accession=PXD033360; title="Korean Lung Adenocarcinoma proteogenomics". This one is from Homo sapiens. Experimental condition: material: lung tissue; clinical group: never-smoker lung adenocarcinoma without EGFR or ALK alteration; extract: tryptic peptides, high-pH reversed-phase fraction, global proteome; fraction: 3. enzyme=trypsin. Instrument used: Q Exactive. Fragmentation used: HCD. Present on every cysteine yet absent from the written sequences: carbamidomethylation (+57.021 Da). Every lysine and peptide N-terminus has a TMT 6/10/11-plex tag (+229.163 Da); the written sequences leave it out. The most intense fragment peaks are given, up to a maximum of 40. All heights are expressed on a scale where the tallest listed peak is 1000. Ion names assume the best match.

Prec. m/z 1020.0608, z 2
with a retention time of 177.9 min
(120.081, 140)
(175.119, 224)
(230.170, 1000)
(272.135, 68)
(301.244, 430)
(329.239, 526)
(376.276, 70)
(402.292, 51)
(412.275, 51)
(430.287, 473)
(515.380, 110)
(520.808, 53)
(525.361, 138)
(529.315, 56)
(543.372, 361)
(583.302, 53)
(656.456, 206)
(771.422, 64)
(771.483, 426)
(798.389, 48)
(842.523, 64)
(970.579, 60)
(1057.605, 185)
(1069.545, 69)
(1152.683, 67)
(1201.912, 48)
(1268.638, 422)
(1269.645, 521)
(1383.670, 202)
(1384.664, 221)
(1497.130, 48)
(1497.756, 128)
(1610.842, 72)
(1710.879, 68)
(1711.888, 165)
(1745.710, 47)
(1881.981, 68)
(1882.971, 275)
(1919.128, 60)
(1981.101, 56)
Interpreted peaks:
120.081,immonium F
175.119,y1
230.170,intact tag
272.135,y2-NH3
301.244,a1
329.239,b1
402.292,a2
412.275,b2-H2O
430.287,b2
515.380,a3
525.361,b3-H2O
543.372,b3
583.302,y4
656.456,b4
771.483,b5
798.389,y6
842.523,b6
970.579,b7
1057.605,b8
1069.545,y9
1152.683,b9-H2O
1268.638,y11
1269.645,y11 13C
1383.670,y12
1384.664,y12 13C
1710.879,y15
Top hit: VTLLDAQSLAQSFFNR
Certainty: 0.99
Other contenders: none
Intensity explained: 84%; Taxon: Homo sapiens; Precursor neutral mass: 2038.107 Da; Specificity: one end was not made by the enzyme